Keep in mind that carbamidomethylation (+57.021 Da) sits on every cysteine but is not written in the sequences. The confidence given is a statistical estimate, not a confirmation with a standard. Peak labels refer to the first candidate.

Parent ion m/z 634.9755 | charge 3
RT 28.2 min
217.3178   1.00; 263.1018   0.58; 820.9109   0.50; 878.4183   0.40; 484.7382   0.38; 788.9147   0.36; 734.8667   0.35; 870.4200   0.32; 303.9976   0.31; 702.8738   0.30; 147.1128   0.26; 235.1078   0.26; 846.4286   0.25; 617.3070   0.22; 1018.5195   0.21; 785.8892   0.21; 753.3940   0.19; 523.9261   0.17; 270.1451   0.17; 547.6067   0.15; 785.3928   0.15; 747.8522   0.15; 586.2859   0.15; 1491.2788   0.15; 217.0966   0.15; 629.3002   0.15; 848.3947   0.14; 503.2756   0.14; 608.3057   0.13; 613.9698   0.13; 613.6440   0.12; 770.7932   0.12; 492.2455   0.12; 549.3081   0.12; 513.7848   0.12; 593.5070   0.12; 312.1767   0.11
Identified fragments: 147.1128 y1 +K, 513.7848 y9(2+), 549.3081 y10(2+) +A, 734.8667 y13(2+) +SM[+15.9949]H, 785.3928 y14(2+) +T, 820.9109 y15(2+) +A, 547.6067 y15(3+), 878.4183 y16(2+) +D, 263.1018 b2 +FD, 702.8738 y13-CH4SO(2+), 753.3940 y14-CH4SO(2+), 788.9147 y15-CH4SO(2+), 846.4286 y16-CH4SO(2+), 235.1078 a2, 613.6440 precursor-CH4SO(3+), 629.3002 precursor-NH3(3+), 785.8892 y14(2+)+i
Proposed peptides: {"FDATSM[+15.9949]HARPDIAAQQK": "90%"}
PTMs: oxidation on M6
Molecular formula: C80H127N25O27S
Precursor error: -0.4 ppm
Share of listed intensity explained: 51%
From protein: Villin-1 (vil1, F1QVU3)
Species: Danio rerio
Precursor neutral mass: 1901.905 Da

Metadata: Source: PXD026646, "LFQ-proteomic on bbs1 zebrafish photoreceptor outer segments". Derived from Danio rerio. The sample: material: photoreceptor outer segments (retina); genotype: bbs1 knockout; time: adult, 5 months; extract: sucrose gradient enriched outer segments. Proteolysis was carried out with trypsin. Spectra from Q Exactive HF, fragmentation method HCD.